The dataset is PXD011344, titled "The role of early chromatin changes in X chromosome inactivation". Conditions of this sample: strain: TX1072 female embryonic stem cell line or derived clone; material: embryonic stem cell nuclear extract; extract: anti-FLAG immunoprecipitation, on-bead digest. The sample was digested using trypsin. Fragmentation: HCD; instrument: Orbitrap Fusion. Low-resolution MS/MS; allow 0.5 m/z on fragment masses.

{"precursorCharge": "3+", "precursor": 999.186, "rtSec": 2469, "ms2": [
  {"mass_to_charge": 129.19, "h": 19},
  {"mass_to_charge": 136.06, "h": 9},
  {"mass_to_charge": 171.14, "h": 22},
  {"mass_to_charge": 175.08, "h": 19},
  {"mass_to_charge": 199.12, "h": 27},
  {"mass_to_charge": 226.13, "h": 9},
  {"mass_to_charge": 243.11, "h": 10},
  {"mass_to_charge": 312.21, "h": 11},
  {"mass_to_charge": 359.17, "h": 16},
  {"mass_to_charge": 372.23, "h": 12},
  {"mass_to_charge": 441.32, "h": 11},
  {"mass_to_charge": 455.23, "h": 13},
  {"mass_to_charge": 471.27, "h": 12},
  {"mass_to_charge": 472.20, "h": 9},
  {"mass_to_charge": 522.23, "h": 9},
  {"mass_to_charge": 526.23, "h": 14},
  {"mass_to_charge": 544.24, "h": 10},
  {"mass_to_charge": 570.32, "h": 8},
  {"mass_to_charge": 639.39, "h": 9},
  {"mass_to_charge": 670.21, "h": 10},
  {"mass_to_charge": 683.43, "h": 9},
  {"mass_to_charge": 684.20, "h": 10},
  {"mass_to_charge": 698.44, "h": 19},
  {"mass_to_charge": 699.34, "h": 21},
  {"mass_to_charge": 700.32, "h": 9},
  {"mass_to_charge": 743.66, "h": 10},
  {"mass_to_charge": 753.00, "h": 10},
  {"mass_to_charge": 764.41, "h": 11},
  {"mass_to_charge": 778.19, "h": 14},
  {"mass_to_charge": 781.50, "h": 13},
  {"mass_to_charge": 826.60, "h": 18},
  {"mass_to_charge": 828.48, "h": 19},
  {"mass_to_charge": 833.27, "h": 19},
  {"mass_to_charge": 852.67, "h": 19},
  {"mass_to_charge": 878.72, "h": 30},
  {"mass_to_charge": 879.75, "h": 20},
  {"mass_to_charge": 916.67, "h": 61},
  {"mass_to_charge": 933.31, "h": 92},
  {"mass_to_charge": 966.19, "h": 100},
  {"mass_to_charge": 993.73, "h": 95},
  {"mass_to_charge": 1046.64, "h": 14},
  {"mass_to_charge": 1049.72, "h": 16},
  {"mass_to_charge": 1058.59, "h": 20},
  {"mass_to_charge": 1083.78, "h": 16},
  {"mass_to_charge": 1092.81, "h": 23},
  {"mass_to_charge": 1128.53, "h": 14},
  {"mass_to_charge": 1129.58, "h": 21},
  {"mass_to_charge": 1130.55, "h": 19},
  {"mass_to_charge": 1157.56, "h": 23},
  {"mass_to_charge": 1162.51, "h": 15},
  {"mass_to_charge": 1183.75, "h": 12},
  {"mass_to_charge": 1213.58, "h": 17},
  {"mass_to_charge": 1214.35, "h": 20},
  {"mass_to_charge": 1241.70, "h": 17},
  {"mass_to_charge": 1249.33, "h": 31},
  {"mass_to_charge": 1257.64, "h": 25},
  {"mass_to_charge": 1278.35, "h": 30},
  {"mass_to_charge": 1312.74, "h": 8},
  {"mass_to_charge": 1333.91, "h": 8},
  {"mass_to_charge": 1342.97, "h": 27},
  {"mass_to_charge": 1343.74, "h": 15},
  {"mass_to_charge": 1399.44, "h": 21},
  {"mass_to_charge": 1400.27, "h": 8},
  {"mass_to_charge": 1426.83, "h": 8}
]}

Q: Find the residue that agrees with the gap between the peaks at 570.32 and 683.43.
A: Measured gap 113.11 versus residue mass 113.08: a match to leucine or isoleucine (L/I).

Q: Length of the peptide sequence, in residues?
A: It has 26 residues.

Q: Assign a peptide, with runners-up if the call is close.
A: VVLEELESERGKGQALQAQQEEQQLR
Certainty: firm

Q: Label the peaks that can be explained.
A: y1 +R at 175.08 | y4 +QQL at 544.24 | y8 at 1058.59 | y9 +A at 1129.58 | y10 +Q at 1257.64 | y19²⁺ at 1092.81 | y20²⁺ +E at 1157.56 | y22²⁺ +EL at 1278.35 | y22³⁺ at 852.67 | y23²⁺ +E at 1342.97 | y24²⁺ +L at 1399.44 | y24³⁺ at 933.31 | y25³⁺ +V at 966.19 | b2 +VV at 199.12 | b3 +L at 312.21 | b4 +E at 441.32 | b5 +E at 570.32 | b6 +L at 683.43 | b11 at 1241.70 | b13 +KG at 1426.83 | b14²⁺ +Q at 778.19 | b21²⁺ at 1162.51 | y4-H2O at 526.23 | y23-H2O²⁺ at 1333.91 | a2 at 171.14 | y21²⁺ or a11 at 1213.58 | y9 iso1 at 1130.55

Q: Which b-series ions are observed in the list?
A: b2, b3, b4, b5, b6, b11, b13, b14 and b21.

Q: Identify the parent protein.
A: Pericentrin (Pcnt, P48725), residues 2291 to 2316.

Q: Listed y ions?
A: y1, y4, y8, y9, y10, y19, y20, y22, y23, y24 and y25.